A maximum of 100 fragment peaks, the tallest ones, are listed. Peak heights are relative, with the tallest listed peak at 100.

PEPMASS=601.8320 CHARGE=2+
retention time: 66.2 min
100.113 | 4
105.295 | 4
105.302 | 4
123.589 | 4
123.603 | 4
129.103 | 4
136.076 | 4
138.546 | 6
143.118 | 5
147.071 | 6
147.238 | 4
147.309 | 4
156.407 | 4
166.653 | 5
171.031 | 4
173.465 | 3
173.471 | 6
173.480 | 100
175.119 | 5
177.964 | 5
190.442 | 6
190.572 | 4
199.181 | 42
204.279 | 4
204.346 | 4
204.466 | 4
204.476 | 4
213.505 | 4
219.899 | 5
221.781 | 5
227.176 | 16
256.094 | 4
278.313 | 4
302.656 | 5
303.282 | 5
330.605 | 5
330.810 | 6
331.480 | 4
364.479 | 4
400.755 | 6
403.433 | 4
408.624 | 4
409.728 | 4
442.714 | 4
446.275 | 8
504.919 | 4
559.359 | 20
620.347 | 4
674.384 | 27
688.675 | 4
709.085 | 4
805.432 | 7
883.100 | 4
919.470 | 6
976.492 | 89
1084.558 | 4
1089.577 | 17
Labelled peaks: y1 175.12 | a2 199.18 | b2 227.18 | y4 446.28 | y5 559.36 | y6 674.38 | y7 805.43 | y8 919.47 | y9 976.49 | y10 1089.58
Potential peptides: {"ILGNMDIAVTR": "99%"}
Modifications: none | Mass error: +0.5 ppm | Bonds covered: 8 of 10 | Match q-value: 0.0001 | Source protein: General secretion pathway protein E, putative (DVU_1272, Q72CL1) | Location: 244-254 | Species: Nitratidesulfovibrio vulgaris | Neutral mass: 1201.649 Da | Order taken from the database: A8-T10

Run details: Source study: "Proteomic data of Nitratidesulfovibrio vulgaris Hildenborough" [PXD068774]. Sample organism: Nitratidesulfovibrio vulgaris str. Hildenborough. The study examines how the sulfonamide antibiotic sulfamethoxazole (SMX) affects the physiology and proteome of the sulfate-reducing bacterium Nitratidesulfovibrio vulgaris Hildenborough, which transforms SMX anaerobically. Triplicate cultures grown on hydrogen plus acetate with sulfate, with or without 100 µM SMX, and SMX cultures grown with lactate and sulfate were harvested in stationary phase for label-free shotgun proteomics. The peptides come from proteins digested with trypsin. Run on Orbitrap Fusion, fragmented with HCD.